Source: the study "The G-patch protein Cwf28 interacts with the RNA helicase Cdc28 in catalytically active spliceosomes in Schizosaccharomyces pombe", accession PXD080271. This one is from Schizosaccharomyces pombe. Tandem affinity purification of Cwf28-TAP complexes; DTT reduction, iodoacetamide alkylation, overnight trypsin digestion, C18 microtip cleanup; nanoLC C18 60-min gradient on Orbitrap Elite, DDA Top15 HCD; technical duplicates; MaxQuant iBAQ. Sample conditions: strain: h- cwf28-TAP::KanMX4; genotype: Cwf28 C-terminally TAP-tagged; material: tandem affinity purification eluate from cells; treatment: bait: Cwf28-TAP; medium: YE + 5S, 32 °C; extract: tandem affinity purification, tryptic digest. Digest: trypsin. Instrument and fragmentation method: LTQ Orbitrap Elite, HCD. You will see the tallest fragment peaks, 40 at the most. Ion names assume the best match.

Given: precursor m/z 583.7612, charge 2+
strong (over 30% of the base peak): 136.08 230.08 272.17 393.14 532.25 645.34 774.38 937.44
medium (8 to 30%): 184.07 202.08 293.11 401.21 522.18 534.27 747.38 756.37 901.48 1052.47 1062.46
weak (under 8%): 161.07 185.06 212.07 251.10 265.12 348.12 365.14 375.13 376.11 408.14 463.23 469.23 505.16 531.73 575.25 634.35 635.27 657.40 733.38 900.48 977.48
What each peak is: [(136.08, "immonium Y"), (202.08, "a2"), (212.07, "b2-H2O"), (230.08, "b2"), (265.12, "internal YE-CO"), (272.17, "y2"), (293.11, "internal YE"), (365.14, "a3"), (375.13, "b3-H2O"), (376.11, "b3-NH3"), (393.14, "b3"), (401.21, "y3"), (408.14, "internal DYE"), (469.23, "y7(2+)"), (505.16, "b4-NH3"), (522.18, "b4"), (532.25, "y4"), (575.25, "parent-NH3(2+)"), (635.27, "b5"), (645.34, "y5"), (756.37, "y6-H2O"), (774.38, "y6"), (937.44, "y7"), (1052.47, "y8")]
Match: NDYELMEPR, very strong
Theoretical neutral mass: 1165.5074 Da | Error: +0.4 ppm | Cleavages seen: 7 of 8 | Protein's organism: Schizosaccharomyces pombe | Neutral mass: 1165.508 Da